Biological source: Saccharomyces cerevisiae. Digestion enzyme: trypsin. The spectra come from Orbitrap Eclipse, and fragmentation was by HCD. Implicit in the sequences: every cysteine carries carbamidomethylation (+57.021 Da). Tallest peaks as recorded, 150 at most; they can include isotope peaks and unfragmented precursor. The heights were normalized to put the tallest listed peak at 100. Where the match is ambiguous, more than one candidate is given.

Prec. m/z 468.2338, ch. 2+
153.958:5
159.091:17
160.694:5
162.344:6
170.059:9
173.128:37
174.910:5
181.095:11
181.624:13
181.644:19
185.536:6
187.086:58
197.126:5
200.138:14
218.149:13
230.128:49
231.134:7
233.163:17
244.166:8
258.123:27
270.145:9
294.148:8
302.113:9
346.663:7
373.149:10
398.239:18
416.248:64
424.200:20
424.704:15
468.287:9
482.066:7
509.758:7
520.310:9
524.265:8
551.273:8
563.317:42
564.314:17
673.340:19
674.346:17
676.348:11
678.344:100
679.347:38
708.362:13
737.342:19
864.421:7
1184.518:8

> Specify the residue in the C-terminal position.
K, that is, lysine.

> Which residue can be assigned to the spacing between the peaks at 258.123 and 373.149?
Taking the difference yields 115.026, in agreement with aspartate (D), residue mass 115.027.

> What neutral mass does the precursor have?
934.453 Da, which is the difference m/z − 1.00728 multiplied by 2.

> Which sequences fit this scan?
AWDFPTAK
Certainty: very strong
Next best: -

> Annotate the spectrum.
Imm-W (159.09) | y2-H2O (200.14) | y2 (218.15) | a2 (230.13) | b2 (258.12) | internal PTA (270.15) | internal WD (302.11) | b3 (373.15) | y4-H2O (398.24) | y4 (416.25) | y7-NH3²⁺ (424.20) | y7-NH3²⁺ M+1 (424.70) | y5 (563.32) | y6 (678.34) | y6 M+1 (679.35) | y7 (864.42)

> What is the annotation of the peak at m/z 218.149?
What appears at m/z 218.149 is y2, namely the last 2 residues (AK), charge 1+.

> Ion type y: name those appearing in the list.
y2, y4, y5, y6 and y7.

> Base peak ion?
The peak at m/z 678.344 is the ion y6, which here means the last 6 residues (DFPTAK), charge 1+.